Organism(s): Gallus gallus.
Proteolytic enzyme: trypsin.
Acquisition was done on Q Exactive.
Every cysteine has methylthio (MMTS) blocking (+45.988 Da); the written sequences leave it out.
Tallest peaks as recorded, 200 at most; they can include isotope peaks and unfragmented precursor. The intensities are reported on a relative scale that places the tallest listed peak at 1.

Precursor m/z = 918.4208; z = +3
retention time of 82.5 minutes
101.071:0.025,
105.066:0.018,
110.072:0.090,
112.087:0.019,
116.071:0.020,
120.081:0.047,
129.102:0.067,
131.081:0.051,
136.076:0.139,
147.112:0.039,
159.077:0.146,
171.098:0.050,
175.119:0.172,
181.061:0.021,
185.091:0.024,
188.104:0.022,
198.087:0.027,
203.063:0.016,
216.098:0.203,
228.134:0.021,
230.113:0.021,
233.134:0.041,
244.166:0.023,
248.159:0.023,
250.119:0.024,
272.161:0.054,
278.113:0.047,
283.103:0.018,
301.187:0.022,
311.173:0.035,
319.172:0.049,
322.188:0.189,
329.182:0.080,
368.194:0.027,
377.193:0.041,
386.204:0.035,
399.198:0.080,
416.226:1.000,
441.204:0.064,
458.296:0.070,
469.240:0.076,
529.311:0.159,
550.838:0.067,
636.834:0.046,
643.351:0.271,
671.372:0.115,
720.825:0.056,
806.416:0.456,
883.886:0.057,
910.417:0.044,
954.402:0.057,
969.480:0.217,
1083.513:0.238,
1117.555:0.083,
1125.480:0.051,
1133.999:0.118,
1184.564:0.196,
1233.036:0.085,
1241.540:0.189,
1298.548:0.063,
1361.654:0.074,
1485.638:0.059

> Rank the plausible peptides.
TGLGGTPAHAGFNSGDETNYYNIPGSR
Posterior probability: 0.99

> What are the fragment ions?
110.072,H immonium
112.087,R-NH3 immonium
120.081,F immonium
131.081,a2
136.076,Y immonium
159.077,b2
175.119,y1
188.104,internal-TN-CO
198.087,internal-TN-H2O
216.098,internal-TN
228.134,internal-NI
244.166,a3
250.119,internal-NY-CO
272.161,b3
278.113,internal-NY
301.187,a4
311.173,b4-H2O
319.172,y3
329.182,b4
368.194,b5-H2O
377.193,internal-PAHA
386.204,b5
399.198,y4-NH3
416.226,y4
469.240,b6-H2O
529.311,y5
643.351,y6
720.825,b16^2+
806.416,y7
883.886,b19-H2O^2+
969.480,y8
1083.513,y9
1133.999,y21^2+
1184.564,y10
1233.036,y24-NH3^2+
1241.540,y24^2+

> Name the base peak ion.
For m/z 416.226, the assignment is y4: the last 4 residues (PGSR), charge 1+.

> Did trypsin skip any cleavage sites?
No missed sites.

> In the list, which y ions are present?
y1, y3, y4, y5, y6, y7, y8, y9, y10, y21 and y24.

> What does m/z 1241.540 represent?
m/z 1241.540 is labelled y24^2+, which refers to the last 24 residues (GGTPAHAGFNSGDETNYYNIPGSR), charge 2+.